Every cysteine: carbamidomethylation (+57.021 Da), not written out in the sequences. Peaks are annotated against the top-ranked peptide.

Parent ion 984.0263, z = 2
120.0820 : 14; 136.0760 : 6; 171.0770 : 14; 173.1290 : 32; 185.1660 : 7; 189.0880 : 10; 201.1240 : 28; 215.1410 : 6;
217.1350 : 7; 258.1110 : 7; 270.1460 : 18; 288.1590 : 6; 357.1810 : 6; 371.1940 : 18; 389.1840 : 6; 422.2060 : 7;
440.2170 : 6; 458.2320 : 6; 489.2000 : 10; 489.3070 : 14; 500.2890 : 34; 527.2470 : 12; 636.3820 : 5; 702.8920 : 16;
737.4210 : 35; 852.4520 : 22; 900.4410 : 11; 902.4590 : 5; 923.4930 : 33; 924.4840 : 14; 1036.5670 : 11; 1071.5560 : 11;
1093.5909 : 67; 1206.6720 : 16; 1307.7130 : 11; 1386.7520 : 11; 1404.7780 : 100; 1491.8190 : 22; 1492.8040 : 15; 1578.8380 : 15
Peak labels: 1404.7780 -> y13, 1093.5909 -> y10, 737.4210 -> y6, 923.4930 -> y8, 173.1290 -> a2, 201.1240 -> b2, 1491.8190 -> y14, 852.4520 -> y7, 371.1940 -> b4-H2O, 270.1460 -> b3-H2O, 702.8920 -> y13^2, 1206.6720 -> y11, 1578.8380 -> y15, 171.0770 -> ST-H2O internal, 489.3070 -> y4, 120.0820 -> Imm-F, 1307.7130 -> y12, 1036.5670 -> y9, 1386.7520 -> y13-H2O, 189.0880 -> ST internal, 215.1410 -> TL internal, 288.1590 -> b3, 357.1810 -> GLAD internal, 458.2320 -> b5-H2O, 636.3820 -> y5
Suggested sequence: SLSTSSPTLGLADTFTQLK
ID confidence: near certain, 99%
Formula: C86H143N21O31; Calculated monoisotopic mass: 1966.0259 Da; Backbone bonds with an ion: 14 of 18; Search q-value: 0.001

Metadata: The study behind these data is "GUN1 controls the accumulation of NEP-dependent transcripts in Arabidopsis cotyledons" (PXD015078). The analysed material came from Arabidopsis thaliana. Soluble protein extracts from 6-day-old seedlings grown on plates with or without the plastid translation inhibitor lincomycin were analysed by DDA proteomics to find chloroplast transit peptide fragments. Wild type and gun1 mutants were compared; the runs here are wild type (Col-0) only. Recorded for this sample: strain: Col-0; genotype: wild type; material: seedlings (cotyledons); treatment: lincomycin; time: 6 days after sowing; extract: soluble protein fraction. For digestion, trypsin was used. Analysis was carried out on Q Exactive.